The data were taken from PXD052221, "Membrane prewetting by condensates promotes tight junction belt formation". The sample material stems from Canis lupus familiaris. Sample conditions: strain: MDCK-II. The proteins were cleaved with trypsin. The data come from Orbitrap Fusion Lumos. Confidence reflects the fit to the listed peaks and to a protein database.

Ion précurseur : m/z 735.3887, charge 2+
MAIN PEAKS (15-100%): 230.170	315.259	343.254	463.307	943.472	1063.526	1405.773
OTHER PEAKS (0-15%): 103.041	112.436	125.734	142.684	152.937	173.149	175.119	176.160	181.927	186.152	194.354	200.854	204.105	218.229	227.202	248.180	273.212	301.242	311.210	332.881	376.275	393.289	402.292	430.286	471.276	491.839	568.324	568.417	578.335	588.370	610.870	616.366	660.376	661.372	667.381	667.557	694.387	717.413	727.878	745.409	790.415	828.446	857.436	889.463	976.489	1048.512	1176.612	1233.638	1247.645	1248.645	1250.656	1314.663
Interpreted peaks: 230.170 intact tag, 463.307 y2, 1063.526 y7-CH4SO, 343.254 b1, 315.259 a1, 943.472 b6-CH4SO, 430.286 b2, 745.409 b4, 376.275 y1, 588.370 a3, 661.372 y4-CH4SO, 790.415 y5-CH4SO, 717.413 a4, 578.335 y3, 616.366 b3, 828.446 b5-CH4SO, 402.292 a2, 976.489 y6-CH4SO
Match: (+229.16)-ISWEM(+15.99)DSK(+229.16) [0.99]
Modified residues: a TMT 6/10/11-plex tag on the N-terminus, oxidation on M5 and a TMT 6/10/11-plex tag on K8; Molecular formula: C59[13C]8H106N12[15N]2O20S; Error: -0.6 ppm; Share of listed intensity explained: 52%; Source protein: Phytanoyl-CoA 2-hydroxylase interacting protein like (PHYHIPL, A0A8C0PKP4); Measured neutral mass: 1468.763 Da